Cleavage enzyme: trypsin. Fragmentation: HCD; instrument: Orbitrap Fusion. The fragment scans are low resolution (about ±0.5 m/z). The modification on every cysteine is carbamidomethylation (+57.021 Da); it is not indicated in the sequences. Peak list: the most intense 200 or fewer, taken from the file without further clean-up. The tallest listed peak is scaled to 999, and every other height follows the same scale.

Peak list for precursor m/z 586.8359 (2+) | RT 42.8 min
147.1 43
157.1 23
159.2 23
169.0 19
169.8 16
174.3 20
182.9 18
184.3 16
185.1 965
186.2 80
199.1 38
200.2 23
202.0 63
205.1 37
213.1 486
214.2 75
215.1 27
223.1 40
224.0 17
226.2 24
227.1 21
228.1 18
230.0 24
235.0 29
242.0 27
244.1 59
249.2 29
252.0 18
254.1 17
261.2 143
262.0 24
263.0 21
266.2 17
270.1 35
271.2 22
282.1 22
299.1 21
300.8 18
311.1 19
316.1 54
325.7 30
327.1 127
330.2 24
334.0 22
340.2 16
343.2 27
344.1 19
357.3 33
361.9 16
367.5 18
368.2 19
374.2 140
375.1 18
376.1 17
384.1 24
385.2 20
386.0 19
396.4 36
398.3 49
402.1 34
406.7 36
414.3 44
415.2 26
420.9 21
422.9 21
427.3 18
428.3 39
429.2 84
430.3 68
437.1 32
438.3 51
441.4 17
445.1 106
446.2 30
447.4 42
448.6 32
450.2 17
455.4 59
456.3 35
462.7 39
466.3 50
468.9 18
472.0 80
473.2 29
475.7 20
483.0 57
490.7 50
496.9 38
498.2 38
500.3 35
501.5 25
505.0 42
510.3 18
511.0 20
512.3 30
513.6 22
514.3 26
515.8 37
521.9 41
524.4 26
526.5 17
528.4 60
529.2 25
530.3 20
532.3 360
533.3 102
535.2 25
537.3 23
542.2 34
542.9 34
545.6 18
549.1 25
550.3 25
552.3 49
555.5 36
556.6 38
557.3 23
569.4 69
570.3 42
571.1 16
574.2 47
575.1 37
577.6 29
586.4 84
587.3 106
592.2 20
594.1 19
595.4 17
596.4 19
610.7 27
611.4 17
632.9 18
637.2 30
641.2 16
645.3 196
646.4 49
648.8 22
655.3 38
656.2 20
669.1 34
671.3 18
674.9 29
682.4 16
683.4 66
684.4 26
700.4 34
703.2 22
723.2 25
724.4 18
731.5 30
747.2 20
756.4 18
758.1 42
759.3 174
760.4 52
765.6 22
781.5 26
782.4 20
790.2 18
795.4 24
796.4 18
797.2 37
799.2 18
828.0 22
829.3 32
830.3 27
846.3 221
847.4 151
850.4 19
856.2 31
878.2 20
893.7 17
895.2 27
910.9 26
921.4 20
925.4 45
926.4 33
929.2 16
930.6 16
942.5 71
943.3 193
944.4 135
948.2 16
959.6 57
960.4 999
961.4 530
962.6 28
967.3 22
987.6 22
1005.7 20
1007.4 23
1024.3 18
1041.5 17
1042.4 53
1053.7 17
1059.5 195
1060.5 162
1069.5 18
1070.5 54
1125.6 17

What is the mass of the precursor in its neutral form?
Taking the proton mass 1.00728 off the m/z and then multiplying by 2 gives 1171.657 Da.

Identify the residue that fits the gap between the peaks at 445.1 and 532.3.
With a residue mass of 87.0, serine (S) matches the gap of 87.2.

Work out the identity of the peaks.
185.1 is a(2); 213.1 is b(2); 244.1 is y(2)-NH3; 261.2 is y(2); 327.1 is b(3); 374.2 is y(3); 375.1 is y(3) iso1; 445.1 is y(4); 446.2 is y(4) iso1; 532.3 is y(5); 533.3 is y(5) iso1; 645.3 is y(6); 646.4 is y(6) iso1; 759.3 is y(7); 760.4 is y(7) iso1; 846.3 is y(8); 847.4 is y(8) iso1; 943.3 is y(9)-NH3; 944.4 is y(9)-NH3 iso1; 960.4 is y(9); 961.4 is y(9) iso1; 1059.5 is y(10); 1060.5 is y(10) iso1

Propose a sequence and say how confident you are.
IVNSNISALNK (prob. 99%)

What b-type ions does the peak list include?
b2 and b3.

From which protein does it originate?
LemA family protein (HMPREF0389_00956, D6GQI1), residues 131 to 141.